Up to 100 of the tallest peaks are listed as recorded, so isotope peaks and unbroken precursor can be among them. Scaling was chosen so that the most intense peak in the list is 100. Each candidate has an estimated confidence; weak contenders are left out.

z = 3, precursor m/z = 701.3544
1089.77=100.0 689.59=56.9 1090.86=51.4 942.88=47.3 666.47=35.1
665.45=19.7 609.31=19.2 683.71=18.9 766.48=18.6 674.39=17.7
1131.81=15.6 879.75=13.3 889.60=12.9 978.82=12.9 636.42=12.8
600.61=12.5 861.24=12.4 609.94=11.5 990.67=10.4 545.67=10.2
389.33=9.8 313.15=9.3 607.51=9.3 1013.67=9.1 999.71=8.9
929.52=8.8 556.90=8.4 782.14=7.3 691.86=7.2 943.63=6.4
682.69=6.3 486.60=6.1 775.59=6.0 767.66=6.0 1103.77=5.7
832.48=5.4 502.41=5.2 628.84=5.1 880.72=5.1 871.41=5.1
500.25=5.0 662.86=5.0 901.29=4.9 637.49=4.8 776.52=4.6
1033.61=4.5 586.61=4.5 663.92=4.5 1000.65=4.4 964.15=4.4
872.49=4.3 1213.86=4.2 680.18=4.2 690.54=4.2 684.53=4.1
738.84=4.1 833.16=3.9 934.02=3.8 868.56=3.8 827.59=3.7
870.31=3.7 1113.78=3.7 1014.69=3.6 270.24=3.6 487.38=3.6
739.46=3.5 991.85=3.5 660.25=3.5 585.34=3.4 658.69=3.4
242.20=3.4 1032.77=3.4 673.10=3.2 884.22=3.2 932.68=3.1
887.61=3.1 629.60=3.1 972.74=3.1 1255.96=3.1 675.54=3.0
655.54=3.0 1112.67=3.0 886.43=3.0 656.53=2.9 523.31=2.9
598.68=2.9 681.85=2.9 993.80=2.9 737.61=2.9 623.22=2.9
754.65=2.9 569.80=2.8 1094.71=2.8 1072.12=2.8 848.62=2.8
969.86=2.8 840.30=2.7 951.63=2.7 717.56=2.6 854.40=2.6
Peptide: VTYGTGC[+57.0215]FILTNTGEEIVK
Conf.: firm
Monoisotopic mass: 2101.0402 Da | Error: +0.6 ppm | Matched intensity: 23% | Backbone bonds with an ion: 9 of 18 | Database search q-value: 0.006 | Source protein: Glycerol kinase (glpK, Q6MTY7) | Observed mass: 2101.041 Da | Residues whose order the peaks leave open: V1-T2, Y3-C7, G14-V18
Ions assigned: y(6) 674.39 | y(7) 775.59 | y(8) 889.60 | y(9) 990.67 | y(10) 1103.77 | y(11)^2+ 609.31 | y(17)^2+ 951.63 | b(7) 739.46 | b(8) 886.43 | b(9) 999.71 | b(10) 1112.67 | b(10)^2+ 556.90 | b(11)^2+ 607.51 | b(18)^2+ 978.82 | y(16)-H2O^2+ 861.24 | y(17)-H2O^2+ 942.88 | y(6) M+1 675.54 | y(9) M+1 991.85 | b(9) M+1 1000.65

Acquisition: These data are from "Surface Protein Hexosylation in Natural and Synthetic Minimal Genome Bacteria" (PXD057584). Organisms in this study: Mycoplasmoides genitalium G37 and Mycoplasma mycoides subsp. capri str. GM12. The study tests whether the surface protein hexosylation system, which uses hexoses cleaved from exogenous oligosaccharides, is conserved in minimal-genome mycoplasmas, including the synthetic minimal bacterium JCVI-Syn3A. Membrane-enriched proteins were digested and analysed by LC-MS/MS to find hexosylated peptides and sites. Sample details: strain: JCVI-Syn3A; material: membrane-enriched cell fraction; genotype: synthetic minimal genome; medium: SP4 medium with 3 mg/mL maltose; time: stationary phase; extract: trypsin/Lys-C digest, C18 cleanup. Peptides were generated by digestion with trypsin. Acquisition was done on LTQ Orbitrap Velos Pro. Fragment m/z values are accurate only to about 0.5.